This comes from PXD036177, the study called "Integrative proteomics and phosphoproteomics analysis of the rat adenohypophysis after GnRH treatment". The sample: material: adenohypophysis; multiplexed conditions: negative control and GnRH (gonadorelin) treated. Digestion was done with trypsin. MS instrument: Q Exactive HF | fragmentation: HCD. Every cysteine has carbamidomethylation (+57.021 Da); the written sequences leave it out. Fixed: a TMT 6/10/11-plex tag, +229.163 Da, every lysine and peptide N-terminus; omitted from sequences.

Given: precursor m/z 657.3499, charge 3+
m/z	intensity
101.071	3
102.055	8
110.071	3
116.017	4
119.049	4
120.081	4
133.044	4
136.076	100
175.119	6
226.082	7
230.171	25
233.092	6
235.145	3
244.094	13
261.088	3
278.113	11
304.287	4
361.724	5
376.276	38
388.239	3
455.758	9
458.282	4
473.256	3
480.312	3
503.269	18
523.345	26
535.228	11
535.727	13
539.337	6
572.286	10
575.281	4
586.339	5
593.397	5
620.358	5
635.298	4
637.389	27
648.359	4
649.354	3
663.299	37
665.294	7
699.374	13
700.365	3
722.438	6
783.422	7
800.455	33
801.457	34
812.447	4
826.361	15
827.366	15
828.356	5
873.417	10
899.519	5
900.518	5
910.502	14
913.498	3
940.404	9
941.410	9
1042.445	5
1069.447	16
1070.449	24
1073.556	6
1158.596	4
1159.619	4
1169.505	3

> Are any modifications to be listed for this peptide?
No, there is none to report.

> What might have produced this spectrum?
EESPSNLATLCYK
Probability: 99%

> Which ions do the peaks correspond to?
376.276: y1
539.337: y2
699.374: y3
812.447: y4
913.498: y5
575.281: b3
873.417: b6
1158.596: b9
102.055: E immonium
133.044: C(cam) immonium
136.076: Y immonium
230.171: intact tag
Apparently also in the isolation window: SADCYNEVYNFK (3+, m/z 656.66): b2 388.239, b3 503.269, y2 523.345, y3 637.389, b4 663.299, b5 826.361, y5 899.519, b6 940.404, b7 1069.447